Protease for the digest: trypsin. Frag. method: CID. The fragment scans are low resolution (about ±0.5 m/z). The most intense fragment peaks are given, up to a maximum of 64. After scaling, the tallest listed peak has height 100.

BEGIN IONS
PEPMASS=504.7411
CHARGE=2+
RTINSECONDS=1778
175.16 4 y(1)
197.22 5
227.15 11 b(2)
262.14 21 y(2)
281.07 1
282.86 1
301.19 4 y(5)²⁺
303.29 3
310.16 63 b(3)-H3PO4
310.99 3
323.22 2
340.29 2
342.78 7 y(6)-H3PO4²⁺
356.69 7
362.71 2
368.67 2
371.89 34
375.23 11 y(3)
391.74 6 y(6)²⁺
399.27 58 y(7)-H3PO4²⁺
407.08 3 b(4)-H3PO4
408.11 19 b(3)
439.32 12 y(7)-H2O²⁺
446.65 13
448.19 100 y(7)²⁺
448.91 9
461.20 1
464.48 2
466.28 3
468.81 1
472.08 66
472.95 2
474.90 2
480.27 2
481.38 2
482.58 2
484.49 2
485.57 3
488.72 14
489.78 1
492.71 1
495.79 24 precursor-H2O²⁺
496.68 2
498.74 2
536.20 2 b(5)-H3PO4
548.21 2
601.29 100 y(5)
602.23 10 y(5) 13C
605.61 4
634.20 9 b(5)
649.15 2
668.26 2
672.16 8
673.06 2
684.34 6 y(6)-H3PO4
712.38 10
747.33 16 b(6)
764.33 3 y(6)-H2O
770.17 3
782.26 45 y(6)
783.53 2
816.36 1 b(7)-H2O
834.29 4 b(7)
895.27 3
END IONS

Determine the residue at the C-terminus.
Arginine, R.

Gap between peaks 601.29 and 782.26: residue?
The difference is 180.97, which corresponds to threonine (T) with phosphorylation, residue mass 181.01.

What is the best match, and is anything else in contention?
(ac)-ALT(ph)PELSR
Assignment confidence: firm, 99%

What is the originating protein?
Sulfotransferase 1C2 (Sult1c2, Q9D939), residues 2 to 9.

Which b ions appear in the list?
b2, b3, b5, b6 and b7.